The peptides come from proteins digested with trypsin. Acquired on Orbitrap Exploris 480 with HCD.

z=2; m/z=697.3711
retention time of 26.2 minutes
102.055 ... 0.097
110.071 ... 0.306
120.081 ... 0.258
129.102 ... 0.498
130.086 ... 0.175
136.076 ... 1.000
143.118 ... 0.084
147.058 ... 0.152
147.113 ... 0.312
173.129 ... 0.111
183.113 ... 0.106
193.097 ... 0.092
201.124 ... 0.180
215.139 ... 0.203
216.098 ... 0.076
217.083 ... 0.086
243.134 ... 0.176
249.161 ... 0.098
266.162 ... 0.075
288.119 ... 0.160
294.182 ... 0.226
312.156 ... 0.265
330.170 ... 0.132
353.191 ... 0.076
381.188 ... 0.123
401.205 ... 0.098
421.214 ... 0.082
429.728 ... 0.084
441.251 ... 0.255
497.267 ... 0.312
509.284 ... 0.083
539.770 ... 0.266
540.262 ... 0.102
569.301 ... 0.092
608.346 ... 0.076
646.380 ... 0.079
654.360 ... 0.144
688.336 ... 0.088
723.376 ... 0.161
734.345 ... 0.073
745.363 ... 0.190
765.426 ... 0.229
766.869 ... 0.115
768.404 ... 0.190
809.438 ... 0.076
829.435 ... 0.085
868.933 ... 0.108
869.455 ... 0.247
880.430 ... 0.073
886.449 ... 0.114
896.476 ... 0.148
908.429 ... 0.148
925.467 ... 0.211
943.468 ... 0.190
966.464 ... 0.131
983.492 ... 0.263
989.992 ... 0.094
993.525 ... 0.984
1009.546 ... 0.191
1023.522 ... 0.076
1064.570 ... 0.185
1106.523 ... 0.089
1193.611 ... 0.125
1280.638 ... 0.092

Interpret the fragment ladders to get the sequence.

Precursor neutral mass is 1392.728 Da (m/z 697.3711, charge state 2+).

y ladder as read from the C-terminus, with water plus a proton (19.018) as the base:
y1 147.113: +128.095 = K
y? 646.380: +499.267 = an unread stretch
y? 809.438: +163.058 = Y
y? 896.476: +87.038 = S
y? 993.525: +97.049 = P
y? 1064.570: +71.045 = A
y? 1193.611: +129.041 = E
y? 1280.638: +87.027 = S
Last y ion to MH+: 113.10 = L/I

b series, N-terminal residue first, counted from a proton (1.007):
b2 201.124: +200.117 = a gap that fits L/I + S, or T + V (order open)
b3 330.170: +129.046 = E
b4 401.205: +71.035 = A

That gives LSEAPSY[gap 499.267]K; these steps do not settle the rest. Leu and Ile weigh the same, so both are written L.

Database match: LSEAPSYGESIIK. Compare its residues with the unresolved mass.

GESII accounts for the 499.267 gap (calc. 499.264).
The peptide's calculated mass is 1392.714 Da.

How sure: 90%
Fragment annotation: 102.055 (imm(E)), 129.102 (y1-H2O), 130.086 (y1-NH3), 136.076 (imm(Y)), 147.113 (y1), 173.129 (a2), 183.113 (b2-H2O), 201.124 (b2), 288.119 (internal SEA), 312.156 (b3-H2O), 330.170 (b3), 401.205 (b4), 497.267 (y9++), 646.380 (y6), 809.438 (y7), 896.476 (y8), 993.525 (y9), 1064.570 (y10), 1193.611 (y11), 1280.638 (y12)